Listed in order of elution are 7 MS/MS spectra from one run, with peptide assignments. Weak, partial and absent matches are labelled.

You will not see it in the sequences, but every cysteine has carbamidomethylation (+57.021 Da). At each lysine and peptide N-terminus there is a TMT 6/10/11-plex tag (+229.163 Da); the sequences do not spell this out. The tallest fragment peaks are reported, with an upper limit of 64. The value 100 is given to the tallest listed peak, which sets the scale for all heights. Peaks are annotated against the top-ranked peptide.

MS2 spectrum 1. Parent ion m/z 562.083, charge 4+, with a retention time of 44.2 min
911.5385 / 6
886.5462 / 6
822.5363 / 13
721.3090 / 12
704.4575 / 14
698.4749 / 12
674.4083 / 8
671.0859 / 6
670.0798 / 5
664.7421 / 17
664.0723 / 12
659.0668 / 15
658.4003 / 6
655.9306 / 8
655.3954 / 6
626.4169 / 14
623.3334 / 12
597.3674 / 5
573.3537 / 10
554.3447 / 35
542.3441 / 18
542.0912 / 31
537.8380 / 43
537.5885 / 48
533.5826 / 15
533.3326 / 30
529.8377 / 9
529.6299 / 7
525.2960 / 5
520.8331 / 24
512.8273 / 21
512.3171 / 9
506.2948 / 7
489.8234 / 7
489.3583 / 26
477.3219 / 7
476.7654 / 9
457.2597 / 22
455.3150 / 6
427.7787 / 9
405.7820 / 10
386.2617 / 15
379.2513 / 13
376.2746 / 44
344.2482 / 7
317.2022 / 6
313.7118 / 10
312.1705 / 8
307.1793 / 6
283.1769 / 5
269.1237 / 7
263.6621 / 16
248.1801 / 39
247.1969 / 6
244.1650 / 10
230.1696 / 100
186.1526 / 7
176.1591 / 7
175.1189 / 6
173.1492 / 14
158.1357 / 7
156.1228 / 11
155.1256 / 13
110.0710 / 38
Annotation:
* 230.1696 = cleaved tag
* 537.5885 = prec-H3PO4^4+
* 376.2746 = y1
* 537.8380 = prec-H3PO4^4+ iso1
* 110.0710 = immonium H
* 554.3447 = y7^2+
* 489.3583 = y2
* 520.8331 = b5-H3PO4^2+
* 626.4169 = y3
* 822.5363 = y5
* 313.7118 = y3^2+
* 489.8234 = y6^2+
Potential peptides:
1) RLKS(ph)DERPVHIK (confidence 0.99)

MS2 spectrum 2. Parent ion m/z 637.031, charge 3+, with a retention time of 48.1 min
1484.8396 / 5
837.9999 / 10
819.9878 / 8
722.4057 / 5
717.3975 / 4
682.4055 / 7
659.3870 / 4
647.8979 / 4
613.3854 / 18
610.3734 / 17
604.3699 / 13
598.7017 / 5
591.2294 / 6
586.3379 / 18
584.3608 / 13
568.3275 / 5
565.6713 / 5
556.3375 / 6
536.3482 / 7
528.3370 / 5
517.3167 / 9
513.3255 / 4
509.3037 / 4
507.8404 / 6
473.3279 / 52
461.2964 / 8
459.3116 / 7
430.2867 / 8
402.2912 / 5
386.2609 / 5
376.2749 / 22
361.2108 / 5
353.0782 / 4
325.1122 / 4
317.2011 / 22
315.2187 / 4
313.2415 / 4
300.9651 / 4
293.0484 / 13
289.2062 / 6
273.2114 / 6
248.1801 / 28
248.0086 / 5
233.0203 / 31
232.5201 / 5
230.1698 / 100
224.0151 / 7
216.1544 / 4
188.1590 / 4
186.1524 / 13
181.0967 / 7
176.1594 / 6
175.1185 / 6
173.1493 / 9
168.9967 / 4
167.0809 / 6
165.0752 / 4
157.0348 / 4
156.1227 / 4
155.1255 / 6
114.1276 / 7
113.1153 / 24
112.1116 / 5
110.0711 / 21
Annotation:
* 230.1698 = cleaved tag
* 473.3279 = y2
* 317.2011 = b1
* 376.2749 = y1
* 586.3379 = b4-H3PO4
* 613.3854 = y8^2+
* 604.3699 = prec-H3PO4^3+
* 517.3167 = b3
* 430.2867 = b2
* 459.3116 = y4^2+
* 536.3482 = y6^2+
* 289.2062 = a1
* 507.8404 = y5^2+
* 402.2912 = a2
* 647.8979 = y9-H3PO4^2+
Potential peptides:
1) SLSS(ph)PGGPSKPK (confidence 0.99)

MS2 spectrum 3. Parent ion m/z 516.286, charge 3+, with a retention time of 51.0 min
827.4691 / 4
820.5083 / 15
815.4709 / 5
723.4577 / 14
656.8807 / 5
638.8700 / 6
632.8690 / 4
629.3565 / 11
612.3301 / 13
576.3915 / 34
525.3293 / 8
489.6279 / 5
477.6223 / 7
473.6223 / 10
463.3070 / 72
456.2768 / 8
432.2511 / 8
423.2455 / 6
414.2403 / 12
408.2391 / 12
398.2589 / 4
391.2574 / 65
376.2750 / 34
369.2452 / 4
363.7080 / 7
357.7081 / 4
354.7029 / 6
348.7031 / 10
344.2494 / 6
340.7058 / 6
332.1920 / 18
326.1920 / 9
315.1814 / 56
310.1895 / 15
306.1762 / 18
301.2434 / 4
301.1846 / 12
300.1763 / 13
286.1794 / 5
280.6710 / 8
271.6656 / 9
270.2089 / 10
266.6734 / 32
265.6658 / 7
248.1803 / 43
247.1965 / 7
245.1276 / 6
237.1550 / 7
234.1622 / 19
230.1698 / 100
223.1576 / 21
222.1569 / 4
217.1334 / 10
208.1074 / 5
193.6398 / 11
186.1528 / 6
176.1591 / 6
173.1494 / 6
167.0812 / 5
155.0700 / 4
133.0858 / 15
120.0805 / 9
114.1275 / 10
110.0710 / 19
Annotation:
* 230.1698 = cleaved tag
* 463.3070 = y2
* 315.1814 = b4-H3PO4^2+
* 576.3915 = y3
* 376.2750 = y1
* 820.5083 = y5
* 723.4577 = y4
* 193.6398 = b1^2+
* 629.3565 = b4-H3PO4
* 120.0805 = immonium F
* 271.6656 = b3-H2O^2+
* 280.6710 = b3^2+
* 456.2768 = b2-NH3
* 237.1550 = b2^2+
* 363.7080 = b5-H3PO4^2+
Potential peptides:
1) RSSS(ph)PFLSK (confidence 0.80)
2) RSS(ph)SPFLSK (confidence 0.20)

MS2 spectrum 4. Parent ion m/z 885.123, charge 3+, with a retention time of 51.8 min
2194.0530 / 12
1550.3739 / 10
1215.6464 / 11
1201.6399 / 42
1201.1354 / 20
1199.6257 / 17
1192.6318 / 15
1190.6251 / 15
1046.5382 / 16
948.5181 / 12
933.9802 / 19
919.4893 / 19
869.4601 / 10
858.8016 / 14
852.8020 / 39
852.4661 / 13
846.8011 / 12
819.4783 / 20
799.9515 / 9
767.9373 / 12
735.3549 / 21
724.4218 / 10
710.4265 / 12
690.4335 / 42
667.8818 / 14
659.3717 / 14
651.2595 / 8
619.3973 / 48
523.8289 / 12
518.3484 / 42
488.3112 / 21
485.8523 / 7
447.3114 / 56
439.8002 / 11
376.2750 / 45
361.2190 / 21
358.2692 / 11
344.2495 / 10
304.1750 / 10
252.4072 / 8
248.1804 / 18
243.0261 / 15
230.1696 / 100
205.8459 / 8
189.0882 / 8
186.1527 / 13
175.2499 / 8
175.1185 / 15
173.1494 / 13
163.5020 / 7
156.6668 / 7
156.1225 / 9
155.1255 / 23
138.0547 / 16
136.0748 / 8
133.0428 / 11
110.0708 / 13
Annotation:
* 230.1696 = cleaved tag
* 447.3114 = y2
* 619.3973 = y4
* 376.2750 = y1
* 518.3484 = y3
* 690.4335 = y5
* 852.8020 = prec-H3PO4^3+ iso1
* 488.3112 = b4-H3PO4^2+
* 819.4783 = y6
* 667.8818 = b9-H3PO4^2+
* 852.4661 = prec-H3PO4^3+
* 523.8289 = b5-H3PO4^2+
* 948.5181 = y7
* 133.0428 = immonium C(cam)
* 724.4218 = b10-H3PO4^2+
* 136.0748 = immonium Y
Potential peptides:
1) RKYS(ph)ASSGGLCEEATAAK (confidence 0.98)

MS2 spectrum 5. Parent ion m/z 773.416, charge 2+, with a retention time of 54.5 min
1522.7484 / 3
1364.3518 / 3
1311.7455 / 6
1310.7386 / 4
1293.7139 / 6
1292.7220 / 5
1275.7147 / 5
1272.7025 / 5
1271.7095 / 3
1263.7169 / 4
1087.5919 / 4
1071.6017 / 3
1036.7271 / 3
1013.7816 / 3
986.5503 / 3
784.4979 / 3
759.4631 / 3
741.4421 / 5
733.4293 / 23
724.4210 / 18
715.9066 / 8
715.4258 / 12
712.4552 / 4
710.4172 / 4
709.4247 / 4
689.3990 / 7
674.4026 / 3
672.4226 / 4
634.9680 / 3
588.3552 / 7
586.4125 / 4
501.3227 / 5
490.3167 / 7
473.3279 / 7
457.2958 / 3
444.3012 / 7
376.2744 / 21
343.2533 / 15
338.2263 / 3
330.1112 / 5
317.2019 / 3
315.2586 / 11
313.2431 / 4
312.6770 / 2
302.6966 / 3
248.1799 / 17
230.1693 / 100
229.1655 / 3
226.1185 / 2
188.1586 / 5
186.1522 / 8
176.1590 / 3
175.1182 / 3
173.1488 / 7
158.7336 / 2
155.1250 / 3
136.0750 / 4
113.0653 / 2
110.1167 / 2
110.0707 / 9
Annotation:
* 230.1693 = cleaved tag
* 376.2744 = y1
* 724.4210 = prec-H3PO4^2+
* 343.2533 = b1
* 315.2586 = a1
* 588.3552 = b4
* 689.3990 = b5
* 444.3012 = b2
* 490.3167 = y2
* 473.3279 = a3
* 501.3227 = b3
* 672.4226 = y4-H3PO4
Potential peptides:
1) LTGSTSS(ph)LNK (confidence 0.85)
2) LTGSTS(ph)SLNK (confidence 0.10)

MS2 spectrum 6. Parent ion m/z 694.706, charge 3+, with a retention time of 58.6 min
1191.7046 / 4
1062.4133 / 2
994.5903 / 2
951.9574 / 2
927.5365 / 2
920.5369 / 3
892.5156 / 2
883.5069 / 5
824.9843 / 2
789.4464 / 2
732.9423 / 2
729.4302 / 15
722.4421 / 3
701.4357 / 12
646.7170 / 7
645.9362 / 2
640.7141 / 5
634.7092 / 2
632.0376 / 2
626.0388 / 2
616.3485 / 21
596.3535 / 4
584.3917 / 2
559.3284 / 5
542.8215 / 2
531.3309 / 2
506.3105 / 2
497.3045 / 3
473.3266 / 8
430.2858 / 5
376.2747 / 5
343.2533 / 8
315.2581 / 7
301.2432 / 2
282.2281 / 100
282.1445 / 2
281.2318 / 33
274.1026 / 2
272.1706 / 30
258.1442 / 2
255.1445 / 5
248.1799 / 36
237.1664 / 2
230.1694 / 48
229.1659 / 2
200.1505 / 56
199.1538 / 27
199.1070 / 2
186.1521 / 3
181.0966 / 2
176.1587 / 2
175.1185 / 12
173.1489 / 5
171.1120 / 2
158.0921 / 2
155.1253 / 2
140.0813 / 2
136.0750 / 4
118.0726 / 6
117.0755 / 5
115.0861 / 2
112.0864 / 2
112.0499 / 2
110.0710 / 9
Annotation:
* 230.1694 = cleaved tag
* 272.1706 = y2
* 616.3485 = b4
* 729.4302 = b5
* 701.4357 = a5
* 175.1185 = y1
* 343.2533 = b1
* 315.2581 = a1
* 255.1445 = y2-NH3
* 559.3284 = b3
* 430.2858 = b2
* 927.5365 = b7
* 112.0864 = immonium R-NH3
* 274.1026 = int(SEG)
* 531.3309 = a3
* 158.0921 = y1-NH3
* 732.9423 = b10-H2O^2+
Potential peptides:
1) ISEGLPTPTKM(ox)T(ph)PR (confidence 0.40)
2) ISEGLPTPT(ph)KM(ox)TPR (confidence 0.40)
3) ISEGLPT(ph)PTKM(ox)TPR (confidence 0.15)

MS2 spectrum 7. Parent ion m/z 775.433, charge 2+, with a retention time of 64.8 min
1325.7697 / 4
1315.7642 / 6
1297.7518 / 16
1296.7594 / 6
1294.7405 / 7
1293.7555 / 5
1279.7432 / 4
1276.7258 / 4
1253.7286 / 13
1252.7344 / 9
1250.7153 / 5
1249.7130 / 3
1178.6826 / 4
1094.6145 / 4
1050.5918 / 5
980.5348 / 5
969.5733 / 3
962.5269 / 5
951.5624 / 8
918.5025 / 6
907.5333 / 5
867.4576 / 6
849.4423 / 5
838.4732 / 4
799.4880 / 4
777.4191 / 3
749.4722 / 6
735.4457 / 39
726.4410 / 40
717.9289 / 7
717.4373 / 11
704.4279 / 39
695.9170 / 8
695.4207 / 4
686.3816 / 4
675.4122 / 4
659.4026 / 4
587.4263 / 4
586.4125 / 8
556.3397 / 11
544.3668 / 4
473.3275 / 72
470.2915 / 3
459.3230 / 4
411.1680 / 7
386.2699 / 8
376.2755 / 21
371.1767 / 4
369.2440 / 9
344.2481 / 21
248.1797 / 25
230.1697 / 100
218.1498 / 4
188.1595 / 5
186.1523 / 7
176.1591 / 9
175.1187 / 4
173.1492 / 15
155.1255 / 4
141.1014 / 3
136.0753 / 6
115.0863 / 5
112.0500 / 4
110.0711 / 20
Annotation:
* 230.1697 = cleaved tag
* 473.3275 = y2
* 726.4410 = prec-H3PO4^2+
* 376.2755 = y1
* 556.3397 = b3-H3PO4
* 386.2699 = b1
* 586.4125 = y3
* 136.0753 = immonium Y
* 749.4722 = y4
* 459.3230 = a2
* 470.2915 = b2-NH3
Potential peptides:
1) RTS(ph)FYLPK (confidence 0.85)
2) RT(ph)SFYLPK (confidence 0.10)

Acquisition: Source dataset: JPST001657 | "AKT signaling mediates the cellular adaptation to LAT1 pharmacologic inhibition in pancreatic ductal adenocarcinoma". In terms of species, the sample is from Homo sapiens. Cell lysates digested, labelled with tandem mass tags, phosphopeptides enriched by immobilized metal affinity chromatography (stepwise elution fractions); LC-MS/MS on a Q Exactive with MS2-based TMT quantitation. Digested with trypsin. Instrument: Q Exactive.